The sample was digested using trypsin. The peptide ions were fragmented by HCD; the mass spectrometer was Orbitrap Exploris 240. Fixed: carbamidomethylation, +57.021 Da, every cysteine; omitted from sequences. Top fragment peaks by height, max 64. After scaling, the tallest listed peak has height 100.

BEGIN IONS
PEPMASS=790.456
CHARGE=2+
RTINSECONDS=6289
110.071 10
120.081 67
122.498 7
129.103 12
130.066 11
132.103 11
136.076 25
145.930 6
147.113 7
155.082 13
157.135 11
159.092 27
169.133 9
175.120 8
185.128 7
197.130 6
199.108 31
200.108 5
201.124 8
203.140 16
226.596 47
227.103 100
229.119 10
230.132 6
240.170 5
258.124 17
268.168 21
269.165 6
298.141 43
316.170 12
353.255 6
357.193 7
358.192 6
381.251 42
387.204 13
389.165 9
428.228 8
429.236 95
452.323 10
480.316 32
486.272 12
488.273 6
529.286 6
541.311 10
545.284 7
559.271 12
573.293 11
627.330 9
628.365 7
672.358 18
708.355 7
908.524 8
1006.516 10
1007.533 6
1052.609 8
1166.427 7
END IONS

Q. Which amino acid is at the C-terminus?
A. Leucine or isoleucine, L/I.

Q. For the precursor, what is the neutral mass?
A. Multiplying (m/z − 1.00728) by 2 gives a neutral mass of 1578.897 Da.

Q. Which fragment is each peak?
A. 132.103 -> y1 +L, 203.140 -> y2 +A, 429.236 -> y4 +PE, 258.124 -> b2 +WA, 389.165 -> b3 +M, 573.293 -> b5 +LA, 672.358 -> b6 +V, 1052.609 -> b10, 185.128 -> y2-18, 230.132 -> a2, 268.168 -> int AVP, 298.141 -> int PEA, 316.170 -> int AML, 381.251 -> int LAVP, 159.092 -> imm(W)

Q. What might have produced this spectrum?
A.
1) WAMLAVPGILVPEAL	0.99

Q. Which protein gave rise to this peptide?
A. Chlorophyll a-b binding protein 6, chloroplastic (LHCA1, Q01667), residues 93 to 107.

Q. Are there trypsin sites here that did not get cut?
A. No.